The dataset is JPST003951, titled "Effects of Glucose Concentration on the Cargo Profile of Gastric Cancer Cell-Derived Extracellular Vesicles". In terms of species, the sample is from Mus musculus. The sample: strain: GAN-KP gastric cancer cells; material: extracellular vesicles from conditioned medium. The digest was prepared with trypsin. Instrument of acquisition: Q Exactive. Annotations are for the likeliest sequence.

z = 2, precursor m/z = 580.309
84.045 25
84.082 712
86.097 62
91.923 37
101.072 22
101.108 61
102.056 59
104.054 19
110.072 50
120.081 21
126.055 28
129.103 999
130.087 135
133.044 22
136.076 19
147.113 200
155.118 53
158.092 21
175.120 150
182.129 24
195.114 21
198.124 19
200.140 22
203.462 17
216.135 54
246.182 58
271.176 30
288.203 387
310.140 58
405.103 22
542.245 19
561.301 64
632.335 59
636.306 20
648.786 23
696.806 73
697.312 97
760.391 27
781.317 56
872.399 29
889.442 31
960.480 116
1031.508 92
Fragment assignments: 175.120 [y1], 288.203 [y2], 561.301 [y5], 632.335 [y6], 760.391 [y7], 889.442 [y8], 960.480 [y9], 1031.508 [y10], 200.140 [b2], 271.176 [b3], 872.399 [b9], 158.092 [y1-NH3], 182.129 [b2-H2O], 101.108 [a1], 84.045 [immonium E-H2O], 84.082 [immonium K-NH3], 86.097 [immonium L/I], 101.072 [immonium Q], 102.056 [immonium E]
First choice: KAAEQAASDLR (99%)
Molecular formula: C47H82N16O18
Calculated mass: 1158.5993 Da
Bond coverage: 8 of 10
Measured neutral mass: 1158.603 Da